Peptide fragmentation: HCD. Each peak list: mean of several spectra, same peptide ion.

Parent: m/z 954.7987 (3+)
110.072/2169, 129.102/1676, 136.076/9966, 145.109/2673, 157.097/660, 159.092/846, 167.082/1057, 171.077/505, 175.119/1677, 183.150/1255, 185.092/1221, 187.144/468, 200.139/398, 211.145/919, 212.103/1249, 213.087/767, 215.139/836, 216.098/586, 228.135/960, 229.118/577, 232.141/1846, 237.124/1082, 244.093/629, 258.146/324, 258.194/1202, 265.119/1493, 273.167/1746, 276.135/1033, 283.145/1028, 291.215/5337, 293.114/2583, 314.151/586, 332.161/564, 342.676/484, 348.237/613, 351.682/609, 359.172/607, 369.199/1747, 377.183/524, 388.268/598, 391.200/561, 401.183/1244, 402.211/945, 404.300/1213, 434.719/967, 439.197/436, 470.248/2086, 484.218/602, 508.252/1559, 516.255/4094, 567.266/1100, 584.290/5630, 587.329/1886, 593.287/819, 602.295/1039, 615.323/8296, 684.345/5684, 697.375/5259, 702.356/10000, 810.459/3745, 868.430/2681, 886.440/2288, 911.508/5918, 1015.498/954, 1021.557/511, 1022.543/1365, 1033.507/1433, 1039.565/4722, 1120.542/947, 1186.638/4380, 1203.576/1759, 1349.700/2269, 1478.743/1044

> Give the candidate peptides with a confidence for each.
#1 (+144.10)-QENVSPSFSTYEYFQTLINTHGR (confident)

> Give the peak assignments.
175.119 y1
232.141 y2
369.199 y3
470.248 y4
584.290 y5
697.375 y6
810.459 y7
911.508 y8
1039.565 y9
1186.638 y10
1349.700 y11
1478.743 y12
273.167 b1
402.211 b2
516.255 b3
615.323 b4
702.356 b5
886.440 b7
1033.507 b8
1120.542 b9
567.266 y5-NH3
1021.557 y9-H2O
1022.543 y9-NH3
684.345 b5-H2O
868.430 b7-H2O
1015.498 b8-H2O
1203.576 b10-H2O
587.329 a4
157.097 internal-SP-CO
167.082 internal-SP-H2O
185.092 internal-SP
187.144 internal-TL-CO
200.139 internal-IN-CO
215.139 internal-TL
216.098 internal-NT
228.135 internal-IN
237.124 internal-TY-CO
244.093 internal-EN
265.119 internal-TY
276.135 internal-FQ
293.114 internal-YE
314.151 internal-PSF-H2O
332.161 internal-PSF
359.172 internal-FQT-H2O
377.183 internal-FQT
439.197 internal-YFQ
110.072 immonium H
136.076 immonium Y
145.109 whole tag

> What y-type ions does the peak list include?
y1, y2, y3, y4, y5, y6, y7, y8, y9, y10, y11 and y12.

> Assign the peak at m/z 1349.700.
The signal at m/z 1349.700 is annotated y11: the last 11 residues (YFQTLINTHGR), charge 1+.

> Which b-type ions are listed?
b1, b2, b3, b4, b5, b7, b8 and b9.